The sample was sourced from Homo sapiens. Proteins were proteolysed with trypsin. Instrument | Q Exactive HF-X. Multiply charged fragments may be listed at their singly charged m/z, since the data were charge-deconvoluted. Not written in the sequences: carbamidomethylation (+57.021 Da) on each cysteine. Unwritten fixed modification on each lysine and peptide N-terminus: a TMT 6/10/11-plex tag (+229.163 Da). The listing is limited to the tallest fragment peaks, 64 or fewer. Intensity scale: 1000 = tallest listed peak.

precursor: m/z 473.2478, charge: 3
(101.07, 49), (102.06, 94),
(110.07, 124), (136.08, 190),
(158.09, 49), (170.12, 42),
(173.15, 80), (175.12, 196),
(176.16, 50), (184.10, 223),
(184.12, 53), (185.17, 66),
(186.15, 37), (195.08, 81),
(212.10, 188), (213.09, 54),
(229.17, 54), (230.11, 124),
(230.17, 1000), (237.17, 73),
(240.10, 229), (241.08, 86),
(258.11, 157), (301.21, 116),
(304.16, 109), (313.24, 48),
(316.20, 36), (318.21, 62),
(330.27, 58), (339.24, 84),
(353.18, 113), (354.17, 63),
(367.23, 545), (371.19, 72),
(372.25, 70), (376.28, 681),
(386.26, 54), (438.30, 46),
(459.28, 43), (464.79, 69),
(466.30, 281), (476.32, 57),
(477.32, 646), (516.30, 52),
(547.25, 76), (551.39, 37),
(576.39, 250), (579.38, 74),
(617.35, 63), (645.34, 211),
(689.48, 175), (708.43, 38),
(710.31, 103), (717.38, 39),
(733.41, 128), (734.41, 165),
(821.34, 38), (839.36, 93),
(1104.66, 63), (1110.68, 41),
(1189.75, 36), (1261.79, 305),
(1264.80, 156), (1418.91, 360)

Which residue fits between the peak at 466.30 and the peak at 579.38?
Observed difference: 113.08. Matching residue: leucine or isoleucine (L/I). Residue mass: 113.08.

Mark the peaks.
m/z 102.06: Imm-E
m/z 110.07: Imm-H
m/z 136.08: Imm-Y
m/z 158.09: y1-NH3
m/z 175.12: y1
m/z 184.12: b1++
m/z 230.17: intact tag
m/z 304.16: y2
m/z 339.24: a1
m/z 367.23: b1
m/z 438.30: a2
m/z 466.30: b2
m/z 547.25: y4
m/z 551.39: a3
m/z 579.38: b3
m/z 708.43: b4
m/z 710.31: y5
m/z 821.34: y6-H2O
m/z 839.36: y6

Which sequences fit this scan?
HVLEYNEER
Probability: 99%
Also possible: none